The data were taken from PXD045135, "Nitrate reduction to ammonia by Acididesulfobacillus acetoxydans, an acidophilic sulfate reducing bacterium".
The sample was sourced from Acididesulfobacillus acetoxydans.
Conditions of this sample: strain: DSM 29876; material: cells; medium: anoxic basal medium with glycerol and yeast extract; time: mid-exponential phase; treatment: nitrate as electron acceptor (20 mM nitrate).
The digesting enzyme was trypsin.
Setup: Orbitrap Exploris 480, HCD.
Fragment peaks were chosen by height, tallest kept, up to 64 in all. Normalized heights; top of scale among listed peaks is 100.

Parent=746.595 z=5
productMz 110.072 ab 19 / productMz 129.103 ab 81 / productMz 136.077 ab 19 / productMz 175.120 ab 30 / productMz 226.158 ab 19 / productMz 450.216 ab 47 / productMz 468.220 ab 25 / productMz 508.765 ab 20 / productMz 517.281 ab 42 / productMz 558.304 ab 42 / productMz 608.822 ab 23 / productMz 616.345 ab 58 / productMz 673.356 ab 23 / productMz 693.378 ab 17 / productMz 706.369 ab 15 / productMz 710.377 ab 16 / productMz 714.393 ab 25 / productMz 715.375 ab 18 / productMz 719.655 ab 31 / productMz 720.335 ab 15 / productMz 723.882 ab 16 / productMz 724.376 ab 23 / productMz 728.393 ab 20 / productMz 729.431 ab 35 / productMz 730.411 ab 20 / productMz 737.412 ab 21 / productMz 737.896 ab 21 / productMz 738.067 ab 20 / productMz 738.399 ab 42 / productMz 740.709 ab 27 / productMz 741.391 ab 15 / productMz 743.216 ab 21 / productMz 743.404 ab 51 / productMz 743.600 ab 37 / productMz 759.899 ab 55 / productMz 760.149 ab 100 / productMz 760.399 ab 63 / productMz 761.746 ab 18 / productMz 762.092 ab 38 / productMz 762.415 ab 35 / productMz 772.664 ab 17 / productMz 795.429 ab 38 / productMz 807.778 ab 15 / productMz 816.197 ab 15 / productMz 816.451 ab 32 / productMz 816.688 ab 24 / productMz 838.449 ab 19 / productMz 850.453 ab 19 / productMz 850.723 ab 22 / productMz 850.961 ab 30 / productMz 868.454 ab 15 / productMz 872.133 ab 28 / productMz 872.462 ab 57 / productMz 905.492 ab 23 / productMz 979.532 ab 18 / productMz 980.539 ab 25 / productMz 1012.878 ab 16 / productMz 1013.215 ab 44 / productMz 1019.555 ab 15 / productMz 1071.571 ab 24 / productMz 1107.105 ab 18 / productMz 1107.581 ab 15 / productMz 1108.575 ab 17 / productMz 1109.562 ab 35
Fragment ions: 175.12: y1 +R, 517.28: y4 +NID, 616.35: y5 +V, 729.43: y6 +L, 979.53: y8 +SY, 1108.58: y9 +E, 714.39: y18^3, 738.07: y19^3 +A, 761.75: y20^3 +A, 795.43: y21^3 +T, 838.45: y22^3 +E, 872.13: y23^3 +T, 1012.88: y27^3, 468.22: b4, 693.38: b6 +PK, 508.77: b9^2 +PPE, 558.30: b10^2 +V, 608.82: b11^2 +T, 673.36: b12^2 +E, 723.88: b13^2 +T, 1071.57: b29^3, 1109.56: b30^3 +N, 450.22: b4-H2O, 110.07: imm. H, 136.08: imm. Y, 738.40: y19^3 iso1, 872.46: y23^3 iso1, 1013.22: y27^3 iso1
Suggested sequence: SDKHPKPPEVTETAAPLRPQPSEKESYLVNIDR
Conf.: 0.99
Molecular formula: C163H262N46O54 | Calculated mass: 3727.9170 Da | Share of listed intensity explained: 44% | Backbone bonds with an ion: 16 of 32 | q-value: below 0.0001 | Protein: Uncharacterized protein (DEACI_0292, A0A8S0XAB8) | Taxon: Acididesulfobacillus acetoxydans | Order taken from the database: S1-H4, P5-K6, P7-E9, P16-K24, S26-Y27, I31-D32